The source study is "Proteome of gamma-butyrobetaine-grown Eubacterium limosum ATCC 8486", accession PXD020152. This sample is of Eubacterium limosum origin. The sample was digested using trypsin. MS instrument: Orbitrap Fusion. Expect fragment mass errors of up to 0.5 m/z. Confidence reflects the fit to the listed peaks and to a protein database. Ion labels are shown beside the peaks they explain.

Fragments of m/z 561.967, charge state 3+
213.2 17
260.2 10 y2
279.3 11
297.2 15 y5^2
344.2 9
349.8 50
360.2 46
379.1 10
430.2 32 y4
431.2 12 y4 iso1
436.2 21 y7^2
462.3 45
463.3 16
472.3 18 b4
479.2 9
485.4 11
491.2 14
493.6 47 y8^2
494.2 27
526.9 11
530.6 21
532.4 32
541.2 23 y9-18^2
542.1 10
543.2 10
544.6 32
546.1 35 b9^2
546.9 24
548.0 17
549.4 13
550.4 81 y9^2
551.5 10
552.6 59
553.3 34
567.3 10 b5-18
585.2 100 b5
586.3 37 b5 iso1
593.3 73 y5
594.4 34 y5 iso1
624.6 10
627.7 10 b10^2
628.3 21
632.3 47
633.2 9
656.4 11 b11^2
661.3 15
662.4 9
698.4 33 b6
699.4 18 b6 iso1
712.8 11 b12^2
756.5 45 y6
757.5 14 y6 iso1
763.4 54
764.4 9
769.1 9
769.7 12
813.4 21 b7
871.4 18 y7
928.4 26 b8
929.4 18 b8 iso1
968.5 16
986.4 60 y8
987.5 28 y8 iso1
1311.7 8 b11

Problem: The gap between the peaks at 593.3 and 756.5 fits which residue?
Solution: Taking the difference yields 163.2, in agreement with tyrosine (Y), residue mass 163.1.

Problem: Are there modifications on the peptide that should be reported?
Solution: No reportable modification.

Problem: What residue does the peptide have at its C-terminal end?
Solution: K, lysine.

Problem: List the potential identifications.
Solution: LTQEIIDDYYGLLK
Confidence in the match: almost certain, 99%

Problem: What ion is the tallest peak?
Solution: m/z 585.2 is due to b5, that is, the first 5 residues (LTQEI), charge 1+.

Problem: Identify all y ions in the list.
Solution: y2, y4, y5, y6, y7, y8 and y9.